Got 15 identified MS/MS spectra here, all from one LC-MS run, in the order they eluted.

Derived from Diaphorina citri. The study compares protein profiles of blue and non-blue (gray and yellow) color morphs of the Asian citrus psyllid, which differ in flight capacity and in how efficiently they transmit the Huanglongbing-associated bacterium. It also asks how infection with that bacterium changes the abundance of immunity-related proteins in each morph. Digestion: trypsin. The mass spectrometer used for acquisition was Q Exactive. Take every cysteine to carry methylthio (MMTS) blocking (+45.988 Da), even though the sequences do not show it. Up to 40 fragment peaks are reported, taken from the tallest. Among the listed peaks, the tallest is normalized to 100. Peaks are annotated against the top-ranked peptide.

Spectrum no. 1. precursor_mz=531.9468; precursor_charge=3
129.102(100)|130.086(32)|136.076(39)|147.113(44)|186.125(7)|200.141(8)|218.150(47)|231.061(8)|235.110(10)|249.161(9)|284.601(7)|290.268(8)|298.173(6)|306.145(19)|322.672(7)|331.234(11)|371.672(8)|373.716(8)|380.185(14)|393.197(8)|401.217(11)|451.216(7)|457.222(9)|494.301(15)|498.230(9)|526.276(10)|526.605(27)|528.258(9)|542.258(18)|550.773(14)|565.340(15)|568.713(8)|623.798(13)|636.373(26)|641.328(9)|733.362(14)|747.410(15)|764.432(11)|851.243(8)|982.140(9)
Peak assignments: 147.113 [y_1 +K], 218.150 [y_2 +A], 331.234 [y_3 +I], 494.301 [y_4 +Y], 565.340 [y_5 +A], 636.373 [y_6 +A], 764.432 [y_7 +Q], 733.362 [y_14++], 186.125 [b_2 +KG], 401.217 [b_4 +QS], 322.672 [b_6++ +KD], 380.185 [b_7++ +D], 550.773 [b_11++], 129.102 [y_1-H2O], 130.086 [y_1-NH3], 200.141 [y_2-H2O], 747.410 [y_7-NH3], 371.672 [b_7-NH3++], 542.258 [b_11-NH3++], 623.798 [b_12-NH3++], 526.276 [precursor-NH3+++], 231.061 [int DD], 235.110 [int AY], 306.145 [int AAY], 136.076 [imm(Y)]
Rank 1: KGQSKDDAQAAYIAK
Match probability: 99%
Mods: none
Mass error: +1.7 ppm
From protein: Acyl-CoA-binding protein homolog 1 isoform X1 (LOC108253865, A0A1S4EPH8)
Neutral mass: 1592.819 Da
Residues the ladder does not order: Q3-S4, K5-D6

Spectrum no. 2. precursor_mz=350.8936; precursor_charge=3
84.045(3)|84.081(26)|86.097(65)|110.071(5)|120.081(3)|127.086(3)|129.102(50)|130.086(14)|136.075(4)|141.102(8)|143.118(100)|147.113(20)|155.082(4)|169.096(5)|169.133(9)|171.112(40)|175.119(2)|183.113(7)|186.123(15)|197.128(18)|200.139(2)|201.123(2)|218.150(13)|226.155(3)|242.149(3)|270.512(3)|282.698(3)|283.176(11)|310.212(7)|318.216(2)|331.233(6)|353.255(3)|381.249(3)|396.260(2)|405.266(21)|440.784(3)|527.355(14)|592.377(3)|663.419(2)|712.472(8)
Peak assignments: 147.113 [y_1 +K], 218.150 [y_2 +A], 331.233 [y_3 +I], 527.355 [y_5 +PV], 712.472 [y_7 +GK], 405.266 [y_8++ +P], 270.512 [y_8+++], 440.784 [y_9++ +A], 171.112 [b_2 +GL], 242.149 [b_3 +A], 129.102 [y_1-H2O], 130.086 [y_1-NH3], 200.139 [y_2-H2O], 201.123 [y_2-NH3], 143.118 [a_2], 127.086 [int PG-CO], 141.102 [int AP-CO], 155.082 [int PG], 169.096 [int AP], 169.133 [int PV-CO], 186.123 [int GK], 197.128 [int PV], 226.155 [int KP], 283.176 [int PGK], 310.212 [int PVI], 381.249 [int PVIA], 592.377 [int PGKPVI], 84.081 [imm(K-NH3)], 86.097 [imm(L/I)]
Rank 1: GLAPGKPVIAK
Match probability: 99%
Mods: none
Mass error: -0.7 ppm
From protein: Aconitate hydratase, mitochondrial (LOC103510188, A0A3Q0IZI1)
Neutral mass: 1049.659 Da
Residues the ladder does not order: G1-L2, G5-K6, P7-V8

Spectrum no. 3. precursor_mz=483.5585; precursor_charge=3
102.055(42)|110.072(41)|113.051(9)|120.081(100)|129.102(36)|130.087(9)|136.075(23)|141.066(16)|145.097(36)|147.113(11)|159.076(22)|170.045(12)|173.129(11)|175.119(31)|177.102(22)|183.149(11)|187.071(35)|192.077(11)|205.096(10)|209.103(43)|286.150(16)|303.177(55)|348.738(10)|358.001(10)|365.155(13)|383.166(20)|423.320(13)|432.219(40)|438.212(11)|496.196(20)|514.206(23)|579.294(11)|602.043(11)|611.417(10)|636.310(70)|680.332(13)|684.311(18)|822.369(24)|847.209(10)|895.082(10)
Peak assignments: 175.119 [y_1 +R], 303.177 [y_2 +Q], 432.219 [y_3 +E], 636.310 [y_5 +GF], 822.369 [y_7 +GE], 209.103 [b_2 +AH], 383.166 [b_4 +SS], 514.206 [b_5 +M], 684.311 [b_7 +LG], 286.150 [y_2-NH3], 365.155 [b_4-H2O], 496.196 [b_5-H2O], 159.076 [int GE-CO], 177.102 [int GF-CO], 187.071 [int GE], 205.096 [int GF], 102.055 [imm(E)], 110.072 [imm(H)], 120.081 [imm(F)]
Rank 1: AHSSMLGEGFEQR
Match probability: 99%
Mods: none
Mass error: +1.6 ppm
From protein: Phosphoglycerate kinase (LOC103510946, A0A1S3D5F9)
Neutral mass: 1447.654 Da
Residues the ladder does not order: A1-H2, G9-F10

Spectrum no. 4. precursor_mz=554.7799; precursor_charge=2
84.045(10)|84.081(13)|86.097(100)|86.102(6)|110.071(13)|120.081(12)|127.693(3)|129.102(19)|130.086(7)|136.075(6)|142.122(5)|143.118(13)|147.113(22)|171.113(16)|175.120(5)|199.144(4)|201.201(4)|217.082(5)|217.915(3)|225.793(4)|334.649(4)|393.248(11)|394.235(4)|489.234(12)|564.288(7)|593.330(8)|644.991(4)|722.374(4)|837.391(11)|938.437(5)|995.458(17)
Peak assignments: 147.113 [y_1 +K], 393.248 [y_3 +FV], 593.330 [y_5 +AE], 722.374 [y_6 +E], 837.391 [y_7 +D], 938.437 [y_8 +T], 995.458 [y_9 +G], 171.113 [b_2 +LG], 129.102 [y_1-H2O], 130.086 [y_1-NH3], 489.234 [y_9-H2O++], 143.118 [a_2], 217.082 [int TD], 84.045 [imm(E-H2O)], 84.081 [imm(K-NH3)], 86.097 [imm(L/I)], 120.081 [imm(F)]
Rank 1: LGTDEAEFVK
Match probability: 99%
Mods: none
Mass error: +0.4 ppm
From protein: Annexin (LOC103507710, A0A1S4E9R1)
Neutral mass: 1107.545 Da
Residues the ladder does not order: A6-E7, F8-V9

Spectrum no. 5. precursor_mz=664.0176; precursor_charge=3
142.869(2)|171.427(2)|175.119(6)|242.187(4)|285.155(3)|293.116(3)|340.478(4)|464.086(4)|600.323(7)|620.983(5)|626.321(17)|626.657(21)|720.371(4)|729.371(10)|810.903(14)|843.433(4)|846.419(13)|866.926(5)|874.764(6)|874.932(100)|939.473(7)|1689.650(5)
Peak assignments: 175.119 [y_1 +R], 600.323 [y_10++], 729.371 [y_12++ +EE], 810.903 [y_13++ +Y], 846.419 [y_14++ +A], 874.932 [y_15++ +G], 626.321 [y_16+++ +K], 242.187 [b_2 +LK], 720.371 [y_12-H2O++], 293.116 [int YE], 626.657 [y_16+++ iso1]
Rank 1: LKGAYEEAQEQLEAVRR
Match probability: 90%
Mods: none
Mass error: +1.5 ppm
Neutral mass: 1989.031 Da
Residues the ladder does not order: A8-R16

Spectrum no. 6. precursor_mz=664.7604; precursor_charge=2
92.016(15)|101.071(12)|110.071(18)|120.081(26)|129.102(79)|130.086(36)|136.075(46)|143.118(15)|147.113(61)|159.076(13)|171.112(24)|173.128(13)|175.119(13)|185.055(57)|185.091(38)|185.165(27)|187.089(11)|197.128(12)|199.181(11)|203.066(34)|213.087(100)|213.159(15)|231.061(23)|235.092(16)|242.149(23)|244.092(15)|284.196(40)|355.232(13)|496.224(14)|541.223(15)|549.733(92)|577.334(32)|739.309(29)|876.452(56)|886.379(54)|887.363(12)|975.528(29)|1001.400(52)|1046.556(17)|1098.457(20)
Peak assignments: 147.113 [y_1 +K], 496.224 [y_4 +CTV], 739.309 [y_6 +NE], 886.379 [y_7 +F], 1001.400 [y_8 +D], 1098.457 [y_9 +P], 549.733 [y_9++], 231.061 [b_2 +DD], 129.102 [y_1-H2O], 130.086 [y_1-NH3], 541.223 [y_9-NH3++], 203.066 [a_2], 120.081 [imm(F)]
Rank 1: DDPDFNECTVK
Match probability: 99%
Mods: only the fixed ones
Mass error: +0.1 ppm
Neutral mass: 1327.506 Da
Residues the ladder does not order: N6-E7, C8-V10
Likely interfering peptide: LGLAVGQNPGYLK [z=2] - 171.112 [b_2], 284.196 [b_3], 355.232 [b_4], 577.334 [y_5], 876.452 [y_8], 975.528 [y_9], 1046.556 [y_10]

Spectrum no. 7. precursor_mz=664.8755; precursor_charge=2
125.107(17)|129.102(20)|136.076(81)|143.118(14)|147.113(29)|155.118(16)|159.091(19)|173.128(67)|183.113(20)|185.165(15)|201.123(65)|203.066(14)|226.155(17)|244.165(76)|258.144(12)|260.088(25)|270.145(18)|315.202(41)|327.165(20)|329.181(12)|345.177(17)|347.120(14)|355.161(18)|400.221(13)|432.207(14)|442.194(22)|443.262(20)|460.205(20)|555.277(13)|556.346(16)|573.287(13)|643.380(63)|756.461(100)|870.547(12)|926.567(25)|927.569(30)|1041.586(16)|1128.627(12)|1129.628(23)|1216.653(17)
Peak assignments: 147.113 [y_1 +K], 244.165 [y_2 +P], 315.202 [y_3 +A], 443.262 [y_4 +Q], 556.346 [y_5 +I], 643.380 [y_6 +S], 756.461 [y_7 +L], 926.567 [y_9 +GI], 1041.586 [y_10 +D], 1128.627 [y_11 +S], 201.123 [b_2 +LS], 460.205 [b_5 +SDG], 573.287 [b_6 +I], 129.102 [y_1-H2O], 226.155 [y_2-H2O], 183.113 [b_2-H2O], 270.145 [b_3-H2O], 442.194 [b_5-H2O], 555.277 [b_6-H2O], 173.128 [a_2], 432.207 [a_5], 203.066 [int SD], 260.088 [int SDG], 329.181 [int SIQ], 347.120 [int SSDG], 400.221 [int SIQA]
Rank 1: LSSDGILSIQAPK
Match probability: 99%
Mods: none
Mass error: +1.3 ppm
From protein: Alpha-crystallin A chain-like (LOC103512951, A0A1S3D7B6)
Neutral mass: 1327.736 Da
Residues the ladder does not order: L1-S2

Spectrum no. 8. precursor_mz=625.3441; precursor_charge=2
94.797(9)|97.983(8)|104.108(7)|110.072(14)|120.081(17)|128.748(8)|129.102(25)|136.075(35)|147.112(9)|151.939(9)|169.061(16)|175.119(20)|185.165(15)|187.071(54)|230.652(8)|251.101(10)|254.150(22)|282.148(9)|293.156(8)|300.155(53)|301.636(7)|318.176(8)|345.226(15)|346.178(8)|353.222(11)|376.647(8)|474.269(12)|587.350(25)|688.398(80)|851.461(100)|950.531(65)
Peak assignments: 175.119 [y_1 +R], 345.226 [y_3 +AV], 474.269 [y_4 +E], 587.350 [y_5 +I], 688.398 [y_6 +T], 851.461 [y_7 +Y], 950.531 [y_8 +V], 187.071 [b_2 +EG], 300.155 [b_3 +I], 169.061 [b_2-H2O], 282.148 [b_3-H2O], 136.075 [imm(Y)]
Rank 1: EGIVYTIEAVR
Match probability: 99%
Mods: none
Mass error: +1.8 ppm
From protein: Cytochrome b-c1 complex subunit 2, mitochondrial (LOC103510564, A0A3Q0J125)
Neutral mass: 1248.674 Da
Residues the ladder does not order: E1-G2, A9-V10

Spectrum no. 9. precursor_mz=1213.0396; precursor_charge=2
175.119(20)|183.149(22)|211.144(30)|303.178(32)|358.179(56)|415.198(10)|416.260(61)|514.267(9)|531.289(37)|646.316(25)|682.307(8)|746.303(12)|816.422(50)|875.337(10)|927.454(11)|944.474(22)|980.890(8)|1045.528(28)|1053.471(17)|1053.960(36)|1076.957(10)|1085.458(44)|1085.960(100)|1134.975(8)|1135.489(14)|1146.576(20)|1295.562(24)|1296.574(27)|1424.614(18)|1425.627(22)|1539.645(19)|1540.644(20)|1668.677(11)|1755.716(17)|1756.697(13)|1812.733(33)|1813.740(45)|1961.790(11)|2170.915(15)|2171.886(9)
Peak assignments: 175.119 [y_1 +R], 303.178 [y_3 +GA], 416.260 [y_4 +L], 531.289 [y_5 +D], 646.316 [y_6 +D], 816.422 [y_8 +GL], 944.474 [y_9 +Q], 1045.528 [y_10 +T], 1146.576 [y_11 +T], 1295.562 [y_12 +C], 1424.614 [y_13 +E], 1539.645 [y_14 +D], 1668.677 [y_15 +E], 1755.716 [y_16 +S], 1812.733 [y_17 +G], 1085.458 [y_20++ +PLM(+15.99)], 514.267 [y_5-NH3], 927.454 [y_9-NH3], 183.149 [int PL-CO], 211.144 [int PL], 358.179 [int PLM(+15.99)], 415.198 [int PLM(+15.99)G], 1085.960 [y_20++ iso1], 1296.574 [y_12 iso1], 1425.627 [y_13 iso1], 1540.644 [y_14 iso1], 1813.740 [y_17 iso1]
Rank 1: GVVPLM(+15.99)GSEDECTTQGLDDLGAR
Match probability: 99%
Mods: oxidation on M6
Mass error: +1.6 ppm
From protein: Fructose-bisphosphate aldolase (LOC103518844, A0A1S3DJC1)
Neutral mass: 2424.065 Da
Residues the ladder does not order: G1-V3, P4-M6, G16-L17, G21-A22

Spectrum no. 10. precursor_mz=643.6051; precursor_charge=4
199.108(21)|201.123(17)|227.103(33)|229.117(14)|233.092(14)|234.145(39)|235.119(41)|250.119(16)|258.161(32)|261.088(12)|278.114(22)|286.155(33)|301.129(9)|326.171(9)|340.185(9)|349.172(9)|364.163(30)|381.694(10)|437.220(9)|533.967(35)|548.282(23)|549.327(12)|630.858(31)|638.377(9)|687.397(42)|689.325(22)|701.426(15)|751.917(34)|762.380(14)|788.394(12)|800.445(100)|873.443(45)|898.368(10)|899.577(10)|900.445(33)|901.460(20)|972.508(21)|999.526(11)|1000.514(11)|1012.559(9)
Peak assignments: 549.327 [y_9++], 630.858 [y_10++ +Y], 687.397 [y_11++ +I], 751.917 [y_12++ +E], 800.445 [y_13++ +P], 533.967 [y_13+++], 1012.559 [y_17++], 548.282 [b_5], 873.443 [b_8 +PVE], 437.220 [b_8++], 972.508 [b_9 +V], 788.394 [b_14++], 638.377 [y_5-NH3], 199.108 [int EP-CO], 201.123 [int VE-CO], 227.103 [int EP], 229.117 [int VE], 235.119 [int PH], 326.171 [int EPV], 340.185 [int PEI], 364.163 [int PHE], 689.325 [int PHEPVE]
Rank 1: LAPHEPVEVPEIYTELVNPIRR
Match probability: 90%
Mods: none
Mass error: +2.2 ppm
From protein: Uncharacterized protein LOC103515307 (LOC103515307, A0A1S3DCY9)
Neutral mass: 2570.391 Da
Residues the ladder does not order: L1-E5, P6-E8, E15-R22

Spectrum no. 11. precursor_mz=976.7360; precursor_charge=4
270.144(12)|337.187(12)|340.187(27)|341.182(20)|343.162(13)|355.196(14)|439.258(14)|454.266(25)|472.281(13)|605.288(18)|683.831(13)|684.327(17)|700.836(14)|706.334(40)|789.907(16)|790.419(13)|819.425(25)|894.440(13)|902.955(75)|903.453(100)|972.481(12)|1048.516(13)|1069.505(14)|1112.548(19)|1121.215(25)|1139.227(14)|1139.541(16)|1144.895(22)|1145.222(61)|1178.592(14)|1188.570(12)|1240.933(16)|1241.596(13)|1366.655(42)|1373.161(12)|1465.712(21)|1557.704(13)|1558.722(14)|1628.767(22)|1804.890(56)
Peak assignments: 1048.516 [y_9], 1366.655 [y_12 +GNF], 683.831 [y_12++], 1465.712 [y_13 +V], 789.907 [y_14++ +L], 1804.890 [y_16 +PE], 902.955 [y_16++], 1373.161 [y_24++], 1121.215 [y_31+++], 1144.895 [y_32+++ +A], 472.281 [b_5], 894.440 [y_16-NH3++], 355.196 [b_4-H2O], 454.266 [b_5-H2O], 972.481 [precursor-NH3++++], 340.187 [int PIE], 439.258 [int VPEL], 684.327 [y_12++ iso1], 903.453 [y_16++ iso1], 1145.222 [y_32+++ iso1]
Rank 1: LATSVAGSGSTVKPIEEEDEVPELVGNFEEASKEEVK
Match probability: 90%
Mods: none
Mass error: -0.3 ppm
Neutral mass: 3902.915 Da
Residues the ladder does not order: L1-V5, G7-K13, P14-V21, P22-E23, G26-F28, E29-K37

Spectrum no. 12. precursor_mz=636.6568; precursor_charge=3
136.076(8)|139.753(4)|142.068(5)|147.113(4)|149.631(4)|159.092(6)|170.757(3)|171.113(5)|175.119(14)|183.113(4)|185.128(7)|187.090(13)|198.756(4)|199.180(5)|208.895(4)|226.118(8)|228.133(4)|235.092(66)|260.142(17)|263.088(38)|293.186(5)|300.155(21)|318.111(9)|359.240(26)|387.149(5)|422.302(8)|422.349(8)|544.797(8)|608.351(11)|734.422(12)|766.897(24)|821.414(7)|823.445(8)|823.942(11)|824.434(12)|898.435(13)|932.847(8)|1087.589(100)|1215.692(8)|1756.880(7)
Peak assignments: 175.119 [y_1 +R], 359.240 [y_3 +AI], 734.422 [y_6 +FID], 1087.589 [y_9 +PQQ], 1215.692 [y_10 +K], 608.351 [y_10++], 766.897 [y_13++ +GEM], 823.445 [y_14++ +I], 263.088 [b_2 +IC], 235.092 [a_2], 171.113 [int IG], 185.128 [int AI], 226.118 [int PQ], 260.142 [int MK], 300.155 [int IGE], 318.111 [int GEM], 823.942 [y_14++ iso1]
Rank 1: ICIGEMKPQQFIDAIR
Match probability: 90%
Mods: only the fixed ones
Mass error: +1.0 ppm
From protein: Glycerol-3-phosphate dehydrogenase [NAD(+)] (LOC103514396, A0A1S4EHZ4)
Neutral mass: 1906.949 Da
Residues the ladder does not order: I1-C2, G4-M6, P8-Q10, F11-D13, A14-I15

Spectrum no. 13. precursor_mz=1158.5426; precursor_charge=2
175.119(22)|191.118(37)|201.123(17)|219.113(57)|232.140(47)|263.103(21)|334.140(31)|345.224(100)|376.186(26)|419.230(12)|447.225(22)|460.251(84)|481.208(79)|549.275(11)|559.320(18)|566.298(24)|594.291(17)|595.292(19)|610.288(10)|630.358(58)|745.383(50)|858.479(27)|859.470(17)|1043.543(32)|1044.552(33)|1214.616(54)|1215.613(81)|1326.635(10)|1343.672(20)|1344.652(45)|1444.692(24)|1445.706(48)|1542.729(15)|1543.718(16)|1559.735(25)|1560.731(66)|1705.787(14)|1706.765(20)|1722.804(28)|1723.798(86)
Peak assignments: 175.119 [y_1 +R], 232.140 [y_2 +G], 345.224 [y_3 +L], 460.251 [y_4 +D], 559.320 [y_5 +V], 630.358 [y_6 +A], 745.383 [y_7 +D], 1043.543 [y_10 +GQI], 1214.616 [y_12 +GN], 1444.692 [y_14 +TE], 1559.735 [y_15 +D], 1722.804 [y_16 +Y], 219.113 [b_2 +FA], 481.208 [b_4 +FD], 594.291 [b_5 +I], 1326.635 [y_13-NH3], 191.118 [a_2], 566.298 [a_5], 263.103 [int FD], 334.140 [int AFD], 376.186 [int FDI], 447.225 [int AFDI], 1044.552 [y_10 iso1]
Rank 1: FAFDIYDTEGNGQIDAVDLGR
Match probability: 99%
Mods: none
Mass error: +0.0 ppm
From protein: Myosin light chain alkali (LOC103508000, A0A1S3CZ62)
Neutral mass: 2315.071 Da
Residues the ladder does not order: F1-A2, F3-D4, T8-E9, G10-N11, G12-I14

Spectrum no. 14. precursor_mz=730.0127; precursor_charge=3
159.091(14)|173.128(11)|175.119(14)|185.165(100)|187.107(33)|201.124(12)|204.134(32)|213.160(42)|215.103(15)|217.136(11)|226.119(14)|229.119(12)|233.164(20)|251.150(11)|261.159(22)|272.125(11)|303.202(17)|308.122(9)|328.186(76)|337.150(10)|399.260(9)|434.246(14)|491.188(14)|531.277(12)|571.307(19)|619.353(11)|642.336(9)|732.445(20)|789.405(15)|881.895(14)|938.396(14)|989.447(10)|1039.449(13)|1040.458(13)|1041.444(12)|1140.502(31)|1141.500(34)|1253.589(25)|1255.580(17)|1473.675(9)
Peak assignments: 204.134 [y_2 +GK], 303.202 [y_3 +V], 434.246 [y_4 +M], 642.336 [y_6 +AH], 789.405 [y_7 +F], 938.396 [y_8 +C], 1039.449 [y_9 +T], 1140.502 [y_10 +T], 1253.589 [y_11 +L], 1473.675 [y_13 +GY], 213.160 [b_2 +VL], 328.186 [b_3 +D], 571.307 [b_6 +VGS], 187.107 [y_2-NH3], 185.165 [a_2], 201.124 [int LD-CO], 215.103 [int DV], 229.119 [int LD], 272.125 [int DVG], 308.122 [int SGY], 1040.458 [y_9 iso1], 1141.500 [y_10 iso1]
Rank 1: VLDVGSGSGYLTTCFAHMVGK
Match probability: 99%
Mods: only the fixed ones
Mass error: +0.0 ppm
From protein: protein-L-isoaspartate(D-aspartate) O-methyltransferase (LOC103505939, A0A3Q0IL08)
Neutral mass: 2187.016 Da
Residues the ladder does not order: V1-L2, V4-S6, G7-S8, G9-Y10, A16-H17, G20-K21

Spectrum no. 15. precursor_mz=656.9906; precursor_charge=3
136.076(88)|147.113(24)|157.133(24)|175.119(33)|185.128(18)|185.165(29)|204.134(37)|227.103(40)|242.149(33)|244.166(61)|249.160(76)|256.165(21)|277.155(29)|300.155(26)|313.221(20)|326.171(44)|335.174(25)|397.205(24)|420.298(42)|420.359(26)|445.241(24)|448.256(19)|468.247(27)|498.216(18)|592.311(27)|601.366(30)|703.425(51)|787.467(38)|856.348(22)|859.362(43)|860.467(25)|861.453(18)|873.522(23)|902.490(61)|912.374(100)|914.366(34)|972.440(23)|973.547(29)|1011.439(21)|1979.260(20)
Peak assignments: 147.113 [y_1 +K], 244.166 [y_2 +P], 445.241 [y_4 +SN], 592.311 [y_5 +F], 912.374 [y_8 +GNC], 1011.439 [y_9 +V], 277.155 [b_2 +YL], 249.160 [a_2], 242.149 [int VAA], 256.165 [int AAL], 300.155 [int EVA], 326.171 [int PEV], 468.247 [int PEVAA], 136.076 [imm(Y)]
Rank 1: YLTPEVAALVGNCFSNPK
Match probability: 90%
Mods: only the fixed ones
Mass error: +0.7 ppm
From protein: LOW QUALITY PROTEIN: apolipophorins-like (LOC103505251, A0A3Q0IJI9)
Neutral mass: 1967.950 Da
Residues the ladder does not order: Y1-L2, T3-L9, G11-C13, S15-N16